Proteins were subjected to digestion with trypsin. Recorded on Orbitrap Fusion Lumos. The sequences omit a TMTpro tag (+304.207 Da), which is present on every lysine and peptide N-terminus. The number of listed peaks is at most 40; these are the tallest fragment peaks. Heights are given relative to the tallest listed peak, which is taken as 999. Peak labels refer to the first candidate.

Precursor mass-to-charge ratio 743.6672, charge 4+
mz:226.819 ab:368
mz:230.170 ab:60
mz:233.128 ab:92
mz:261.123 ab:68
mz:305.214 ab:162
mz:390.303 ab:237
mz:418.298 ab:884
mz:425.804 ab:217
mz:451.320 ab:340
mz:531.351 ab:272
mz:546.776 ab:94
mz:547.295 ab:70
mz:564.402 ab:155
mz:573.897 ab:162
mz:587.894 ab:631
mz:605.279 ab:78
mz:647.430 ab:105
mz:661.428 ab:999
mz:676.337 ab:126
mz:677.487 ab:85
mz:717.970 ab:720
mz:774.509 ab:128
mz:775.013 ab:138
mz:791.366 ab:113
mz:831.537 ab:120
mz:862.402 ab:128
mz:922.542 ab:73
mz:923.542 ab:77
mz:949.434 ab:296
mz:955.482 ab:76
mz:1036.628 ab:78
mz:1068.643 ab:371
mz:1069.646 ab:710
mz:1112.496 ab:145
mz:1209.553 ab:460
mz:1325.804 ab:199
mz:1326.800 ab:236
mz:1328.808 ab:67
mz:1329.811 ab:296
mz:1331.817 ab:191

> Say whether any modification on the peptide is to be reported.
No.

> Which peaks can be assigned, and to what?
233.128: int. PY-CO; 261.123: int. PY; 305.214: tag ion; 390.303: a1; 418.298: b1; 425.804: b2(2+); 531.351: b5(2+); 547.295: y4; 587.894: b6(2+); 605.279: y10(2+); 661.428: b7(2+); 676.337: y5; 717.970: b8(2+); 774.509: b9(2+); 775.013: b9(2+) isotope; 791.366: y6; 831.537: b10(2+); 862.402: y7; 949.434: y8; 1112.496: y9; 1209.553: y10

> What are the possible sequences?
LKPGGIFLLNTPYSADEVWSR - high